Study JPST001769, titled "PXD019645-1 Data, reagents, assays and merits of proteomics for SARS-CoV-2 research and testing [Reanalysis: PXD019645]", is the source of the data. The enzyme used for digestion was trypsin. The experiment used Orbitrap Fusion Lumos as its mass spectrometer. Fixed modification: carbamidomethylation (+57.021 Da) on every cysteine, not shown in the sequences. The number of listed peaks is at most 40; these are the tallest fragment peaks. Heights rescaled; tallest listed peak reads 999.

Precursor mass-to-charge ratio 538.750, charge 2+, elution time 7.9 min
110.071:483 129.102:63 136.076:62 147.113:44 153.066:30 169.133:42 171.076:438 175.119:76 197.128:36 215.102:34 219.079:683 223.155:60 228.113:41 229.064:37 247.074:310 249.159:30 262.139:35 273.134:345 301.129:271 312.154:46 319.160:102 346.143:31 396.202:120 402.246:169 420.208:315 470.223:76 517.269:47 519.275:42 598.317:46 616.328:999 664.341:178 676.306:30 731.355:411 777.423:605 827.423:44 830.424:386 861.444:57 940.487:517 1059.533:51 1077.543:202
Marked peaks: 147.11: y1 +K, 262.14: y2 +D, 319.16: y3 +G, 420.21: y4 +T, 519.28: y5 +V, 616.33: y6 +P, 731.36: y7 +D, 830.42: y8 +V, 247.07: b2 +DM, 346.14: b3 +V, 129.10: y1-H2O, 598.32: y6-H2O, 229.06: b2-H2O, 219.08: a2, 169.13: internal PV-CO, 197.13: internal PV, 215.10: internal VD, 312.15: internal VDP, 470.22: internal PVTGD
Rank 1: DMVDPVTGDK, probability 0.99
Modified residues: none; Chemical formula: C44H73N11O18S; Theoretical neutral mass: 1075.4856 Da; Intensity explained: 49%; Bond coverage: 8 of 9; Observed mass: 1075.485 Da; Residues the ladder does not order: D1-M2